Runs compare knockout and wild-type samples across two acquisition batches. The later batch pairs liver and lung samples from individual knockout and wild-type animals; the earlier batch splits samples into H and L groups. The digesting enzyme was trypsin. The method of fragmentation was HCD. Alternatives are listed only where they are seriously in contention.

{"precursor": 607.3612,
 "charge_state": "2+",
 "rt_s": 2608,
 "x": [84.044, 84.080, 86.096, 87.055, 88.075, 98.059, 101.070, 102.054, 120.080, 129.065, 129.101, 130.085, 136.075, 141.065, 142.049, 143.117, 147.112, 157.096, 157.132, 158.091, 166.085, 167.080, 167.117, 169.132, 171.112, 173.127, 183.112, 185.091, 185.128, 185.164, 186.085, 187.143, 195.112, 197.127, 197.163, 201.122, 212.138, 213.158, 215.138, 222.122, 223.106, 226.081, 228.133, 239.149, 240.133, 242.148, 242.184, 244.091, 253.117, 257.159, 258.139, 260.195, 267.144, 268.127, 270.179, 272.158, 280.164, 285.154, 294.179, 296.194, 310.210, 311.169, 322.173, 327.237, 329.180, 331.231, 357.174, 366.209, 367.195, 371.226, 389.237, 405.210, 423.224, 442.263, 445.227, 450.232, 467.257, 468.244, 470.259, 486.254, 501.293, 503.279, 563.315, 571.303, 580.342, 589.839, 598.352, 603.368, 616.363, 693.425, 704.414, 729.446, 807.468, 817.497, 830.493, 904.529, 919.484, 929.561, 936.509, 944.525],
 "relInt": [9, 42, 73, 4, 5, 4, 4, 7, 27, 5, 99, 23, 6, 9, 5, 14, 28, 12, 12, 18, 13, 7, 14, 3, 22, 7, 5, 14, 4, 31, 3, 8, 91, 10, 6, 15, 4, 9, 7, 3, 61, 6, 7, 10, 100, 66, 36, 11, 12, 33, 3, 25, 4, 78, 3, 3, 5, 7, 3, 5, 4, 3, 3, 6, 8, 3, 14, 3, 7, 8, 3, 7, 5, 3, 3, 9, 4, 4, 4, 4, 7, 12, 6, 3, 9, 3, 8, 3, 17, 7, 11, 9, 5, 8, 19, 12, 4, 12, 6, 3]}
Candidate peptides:
1. (cam)-QVVTLLNELK (40%)
Observed mass: 1212.708 Da
Labelled peaks: 147.112 [y1], 260.195 [y2], 389.237 [y3], 503.279 [y4], 616.363 [y5], 729.446 [y6], 830.493 [y7], 929.561 [y8], 186.085 [b1], 285.154 [b2], 598.352 [b5], 129.101 [y1-H2O], 130.085 [y1-NH3], 242.184 [y2-H2O], 371.226 [y3-H2O], 486.254 [y4-NH3], 267.144 [b2-H2O], 268.127 [b2-NH3], 366.209 [b3-H2O], 367.195 [b3-NH3], 467.257 [b4-H2O], 468.244 [b4-NH3], 580.342 [b5-H2O], 693.425 [b6-H2O], 807.468 [b7-H2O], 936.509 [b8-H2O], 158.091 [a1], 257.159 [a2], 357.174 [internal LNE], 442.263 [internal TLLN], 470.259 [internal LLNE], 84.044 [Imm-E-H2O], 84.080 [Imm-K-NH3], 86.096 [Imm-L/I], 87.055 [Imm-N], 101.070 [Imm-Q], 102.054 [Imm-E]